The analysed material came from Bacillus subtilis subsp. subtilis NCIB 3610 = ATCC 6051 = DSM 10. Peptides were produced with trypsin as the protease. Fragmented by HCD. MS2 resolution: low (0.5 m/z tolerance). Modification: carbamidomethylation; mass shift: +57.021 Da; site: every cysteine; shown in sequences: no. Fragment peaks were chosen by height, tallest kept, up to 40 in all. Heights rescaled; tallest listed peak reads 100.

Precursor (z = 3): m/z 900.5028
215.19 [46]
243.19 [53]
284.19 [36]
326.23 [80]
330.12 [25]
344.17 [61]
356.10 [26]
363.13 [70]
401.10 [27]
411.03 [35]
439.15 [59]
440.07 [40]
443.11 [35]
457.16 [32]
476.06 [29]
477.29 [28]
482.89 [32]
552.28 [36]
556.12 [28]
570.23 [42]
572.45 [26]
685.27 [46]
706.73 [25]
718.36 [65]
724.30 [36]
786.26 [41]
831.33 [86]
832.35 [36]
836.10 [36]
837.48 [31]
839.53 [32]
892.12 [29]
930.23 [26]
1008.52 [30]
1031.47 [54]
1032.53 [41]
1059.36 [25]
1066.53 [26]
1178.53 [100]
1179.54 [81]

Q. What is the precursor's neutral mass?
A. First m/z − 1.00728, then × 3: 2698.487 Da.

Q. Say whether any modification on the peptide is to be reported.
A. Nope.

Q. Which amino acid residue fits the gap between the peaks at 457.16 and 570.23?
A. It works out to 113.07, which fits leucine or isoleucine (L/I) (residue mass 113.08).

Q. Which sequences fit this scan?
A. ELTILDPALGTGNLLFTVLNQLSEK
Conf.: confident, 99%
Next best: -

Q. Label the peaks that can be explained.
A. 215.19 [a2], 243.19 [b2], 344.17 [b3], 363.13 [y3], 439.15 [b4-18], 457.16 [b4], 476.06 [y4], 552.28 [b5-18], 570.23 [b5], 685.27 [b6], 718.36 [y6], 831.33 [y7], 832.35 [y7 iso1], 1008.52 [y19^2], 1031.47 [y9], 1032.53 [y9 iso1], 1178.53 [y10], 1179.54 [y10 iso1]

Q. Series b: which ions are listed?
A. b2, b3, b4, b5 and b6.

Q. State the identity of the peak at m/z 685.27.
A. The ion at m/z 685.27 is b6, corresponding to the first 6 residues (ELTILD), charge 1+.

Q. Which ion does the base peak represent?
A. Peak at m/z 1178.53, assigned y10: the last 10 residues (FTVLNQLSEK), charge 1+.

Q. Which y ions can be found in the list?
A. y3, y4, y6, y7, y9, y10 and y19.